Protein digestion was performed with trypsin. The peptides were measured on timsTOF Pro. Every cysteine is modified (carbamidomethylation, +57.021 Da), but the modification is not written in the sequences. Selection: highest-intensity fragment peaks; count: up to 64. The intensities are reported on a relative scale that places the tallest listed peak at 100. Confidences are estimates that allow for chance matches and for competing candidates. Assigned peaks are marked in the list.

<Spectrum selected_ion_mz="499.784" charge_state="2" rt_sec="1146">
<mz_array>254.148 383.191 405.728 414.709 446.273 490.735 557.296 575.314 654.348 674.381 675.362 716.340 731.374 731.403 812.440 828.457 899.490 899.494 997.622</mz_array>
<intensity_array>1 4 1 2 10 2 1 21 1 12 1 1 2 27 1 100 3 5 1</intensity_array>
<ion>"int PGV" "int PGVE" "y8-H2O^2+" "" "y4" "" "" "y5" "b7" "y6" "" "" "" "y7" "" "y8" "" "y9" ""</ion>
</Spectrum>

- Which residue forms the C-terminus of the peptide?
  That is arginine (R).

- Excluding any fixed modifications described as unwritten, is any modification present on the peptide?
  None.

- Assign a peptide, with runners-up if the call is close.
  1. VAPGVETAVR - very high

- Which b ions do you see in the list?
  b7.

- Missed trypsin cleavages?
  No missed sites.

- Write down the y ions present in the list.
  y4, y5, y6, y7, y8 and y9.

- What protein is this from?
  Phosphoglycerate kinase (pgk, B8H4J9), residues 272 to 281.